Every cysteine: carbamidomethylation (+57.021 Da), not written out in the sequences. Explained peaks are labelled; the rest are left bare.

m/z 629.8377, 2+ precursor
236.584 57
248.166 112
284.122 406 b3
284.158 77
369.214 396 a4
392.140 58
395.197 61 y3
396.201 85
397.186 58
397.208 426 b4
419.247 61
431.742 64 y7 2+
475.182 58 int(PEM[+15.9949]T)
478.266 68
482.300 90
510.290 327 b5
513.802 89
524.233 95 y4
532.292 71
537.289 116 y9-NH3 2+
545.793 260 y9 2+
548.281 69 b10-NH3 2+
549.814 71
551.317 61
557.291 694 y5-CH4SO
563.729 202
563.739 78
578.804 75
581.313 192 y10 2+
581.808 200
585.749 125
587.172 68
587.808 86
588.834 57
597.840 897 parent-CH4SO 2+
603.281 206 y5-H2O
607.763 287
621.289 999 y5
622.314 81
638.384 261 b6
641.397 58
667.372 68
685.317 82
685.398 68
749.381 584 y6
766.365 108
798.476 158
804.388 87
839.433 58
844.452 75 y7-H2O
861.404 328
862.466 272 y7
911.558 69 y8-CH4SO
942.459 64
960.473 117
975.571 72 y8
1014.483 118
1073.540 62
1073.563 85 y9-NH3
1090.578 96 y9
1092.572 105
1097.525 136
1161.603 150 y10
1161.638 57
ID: PADLLKPEM[+15.9949]TK
Assignment confidence: secure
Elemental formula: C55H95N13O18S
Share of listed intensity explained: 64%
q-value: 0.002
Measured neutral mass: 1257.661 Da
Order taken from the database: M9-K11

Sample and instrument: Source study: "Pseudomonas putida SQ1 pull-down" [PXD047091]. Taxon: Pseudomonas putida. Sample conditions: strain: SQ1; material: cell lysate; medium: sulfoquinovose; extract: streptavidin pull-down, on-bead digest. Protein cleavage by trypsin. Instrument for these spectra: Bruker Daltonics timsTOF series.